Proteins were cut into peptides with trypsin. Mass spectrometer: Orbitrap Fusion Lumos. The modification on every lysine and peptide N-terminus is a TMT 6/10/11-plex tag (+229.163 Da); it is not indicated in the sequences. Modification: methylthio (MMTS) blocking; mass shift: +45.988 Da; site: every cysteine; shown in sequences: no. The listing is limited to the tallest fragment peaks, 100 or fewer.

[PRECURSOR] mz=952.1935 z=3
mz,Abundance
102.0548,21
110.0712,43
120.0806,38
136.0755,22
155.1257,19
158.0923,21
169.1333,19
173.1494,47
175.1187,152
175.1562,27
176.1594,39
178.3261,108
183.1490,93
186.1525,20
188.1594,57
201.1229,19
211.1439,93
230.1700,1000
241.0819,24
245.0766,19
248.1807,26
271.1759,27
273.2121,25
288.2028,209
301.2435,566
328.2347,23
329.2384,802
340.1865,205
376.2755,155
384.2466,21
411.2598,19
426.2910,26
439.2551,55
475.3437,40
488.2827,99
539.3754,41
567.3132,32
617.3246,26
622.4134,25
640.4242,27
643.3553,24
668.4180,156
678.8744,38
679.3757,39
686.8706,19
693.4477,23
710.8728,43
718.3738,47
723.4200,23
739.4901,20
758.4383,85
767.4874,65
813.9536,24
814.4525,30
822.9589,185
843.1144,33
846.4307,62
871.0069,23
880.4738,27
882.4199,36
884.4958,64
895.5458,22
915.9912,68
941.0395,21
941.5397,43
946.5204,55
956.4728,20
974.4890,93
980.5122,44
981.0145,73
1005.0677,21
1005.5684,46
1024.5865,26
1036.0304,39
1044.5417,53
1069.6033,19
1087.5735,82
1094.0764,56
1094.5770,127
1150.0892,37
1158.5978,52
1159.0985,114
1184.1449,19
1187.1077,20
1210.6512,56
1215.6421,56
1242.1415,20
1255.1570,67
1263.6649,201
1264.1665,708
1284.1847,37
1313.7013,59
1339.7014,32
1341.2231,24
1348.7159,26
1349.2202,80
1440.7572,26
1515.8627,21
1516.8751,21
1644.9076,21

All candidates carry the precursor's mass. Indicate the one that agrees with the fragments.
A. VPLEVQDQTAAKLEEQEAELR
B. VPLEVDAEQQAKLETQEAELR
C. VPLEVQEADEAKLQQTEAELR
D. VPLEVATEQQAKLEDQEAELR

C

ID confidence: confident
Peaks accounted for:
102.0548 imm(E)
158.0923 y1-NH3
175.1187 y1
183.1490 PL-CO internal
211.1439 PL internal
230.1700 intact tag
245.0766 DE internal
271.1759 y2-NH3
288.2028 y2
301.2435 a1
329.2384 b1
340.1865 PLE internal
426.2910 b2
439.2551 PLEV internal
488.2827 y4
539.3754 b3
567.3132 PLEVQ internal
617.3246 y5
640.4242 a4
668.4180 b4
718.3738 y6
739.4901 a5
758.4383 y11²⁺
767.4874 b5
813.9536 y12-H2O²⁺
814.4525 y12-NH3²⁺
822.9589 y12²⁺
846.4307 y7
880.4738 y13²⁺
884.4958 b12²⁺
895.5458 b6
915.9912 y14²⁺
941.0395 b13²⁺
941.5397 b13²⁺+i
946.5204 prec-NH3³⁺
956.4728 y8-H2O
974.4890 y8
980.5122 y15²⁺
981.0145 y15²⁺+i
1005.0677 b14²⁺
1005.5684 b14²⁺+i
1024.5865 b7
1036.0304 y16-NH3²⁺
1044.5417 y16²⁺
1087.5735 y9
1094.0764 y17²⁺
1094.5770 y17²⁺+i
1150.0892 y18-NH3²⁺
1158.5978 y18²⁺
1159.0985 y18²⁺+i
1184.1449 b17²⁺
1210.6512 b9
1255.1570 y20-NH3²⁺
1263.6649 y20²⁺
1284.1847 b19²⁺
1339.7014 b10
1515.8627 y11
1516.8751 y11+i
1644.9076 y12